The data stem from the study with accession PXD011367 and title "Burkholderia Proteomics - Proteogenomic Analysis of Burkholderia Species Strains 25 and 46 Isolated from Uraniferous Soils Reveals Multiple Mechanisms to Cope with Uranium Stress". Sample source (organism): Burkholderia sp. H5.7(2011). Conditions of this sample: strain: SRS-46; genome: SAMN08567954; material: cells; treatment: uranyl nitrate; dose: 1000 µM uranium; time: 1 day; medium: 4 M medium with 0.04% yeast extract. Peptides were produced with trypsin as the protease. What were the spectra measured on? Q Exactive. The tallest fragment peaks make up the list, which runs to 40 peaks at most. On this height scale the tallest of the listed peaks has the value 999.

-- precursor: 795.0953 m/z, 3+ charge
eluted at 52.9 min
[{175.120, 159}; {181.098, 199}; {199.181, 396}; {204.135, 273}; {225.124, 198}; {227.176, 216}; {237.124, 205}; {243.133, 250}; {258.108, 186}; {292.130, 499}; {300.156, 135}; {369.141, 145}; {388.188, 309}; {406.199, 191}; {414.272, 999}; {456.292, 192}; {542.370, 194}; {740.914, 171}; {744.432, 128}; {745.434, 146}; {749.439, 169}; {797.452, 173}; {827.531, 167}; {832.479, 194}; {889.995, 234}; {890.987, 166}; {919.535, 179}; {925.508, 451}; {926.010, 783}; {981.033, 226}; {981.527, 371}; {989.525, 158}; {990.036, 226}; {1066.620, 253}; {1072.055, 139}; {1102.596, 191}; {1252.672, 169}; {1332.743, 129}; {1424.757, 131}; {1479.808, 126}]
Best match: [Formyl]-ITYQADALFDFDKATLKPLGK - 50% or IT[Formyl]YQADALFDFDKATLKPLGK - 35%
The site of the modification is ambiguous.
Neutral mass: 2382.264 Da
Marked peaks, assuming the first: 204.135: y2+ | 225.124: b2-H2O+ | 243.133: b2+ | 258.108: internal ADA | 292.130: internal YQ | 300.156: internal DAL | 388.188: b3-H2O+ | 406.199: b3+ | 414.272: y4+ | 542.370: y5+ | 827.531: y8+ | 832.479: y15++ | 889.995: y16++ | 925.508: y17++ | 926.010: y17++ 13C | 981.033: y18-NH3++ | 981.527: y18-NH3++ 13C | 989.525: y18++ | 990.036: y18++ 13C | 1332.743: y12+ | 1479.808: y13+